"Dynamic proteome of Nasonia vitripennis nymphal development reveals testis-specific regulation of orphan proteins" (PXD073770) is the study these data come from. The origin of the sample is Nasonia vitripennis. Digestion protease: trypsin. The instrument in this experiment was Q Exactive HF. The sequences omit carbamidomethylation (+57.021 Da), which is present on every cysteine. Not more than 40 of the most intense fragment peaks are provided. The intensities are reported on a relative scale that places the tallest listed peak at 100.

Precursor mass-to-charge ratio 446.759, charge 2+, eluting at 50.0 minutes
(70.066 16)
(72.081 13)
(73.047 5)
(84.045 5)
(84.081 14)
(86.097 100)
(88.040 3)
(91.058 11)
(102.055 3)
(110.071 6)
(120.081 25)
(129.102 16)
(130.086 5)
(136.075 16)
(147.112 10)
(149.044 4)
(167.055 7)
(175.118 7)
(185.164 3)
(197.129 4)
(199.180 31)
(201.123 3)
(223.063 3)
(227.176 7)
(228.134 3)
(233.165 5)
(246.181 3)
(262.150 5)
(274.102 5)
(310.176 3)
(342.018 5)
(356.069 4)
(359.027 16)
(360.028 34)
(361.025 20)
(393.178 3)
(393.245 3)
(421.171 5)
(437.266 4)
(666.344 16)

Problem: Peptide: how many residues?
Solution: The peptide has 8 residues.

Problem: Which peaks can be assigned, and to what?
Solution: 147.112 [y1], 246.181 [y2], 393.245 [y3], 666.344 [y6], 227.176 [b2], 129.102 [y1-H2O], 130.086 [y1-NH3], 199.180 [a2], 201.123 [internal-LS], 274.102 [internal-SAD], 421.171 [internal-SADF], 72.081 [imm. V], 84.081 [imm. K-NH3], 86.097 [imm. L/I], 88.040 [imm. D], 120.081 [imm. F]

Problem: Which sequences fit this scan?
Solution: ILSADFVK
Confidence: firm
Not ruled out: none found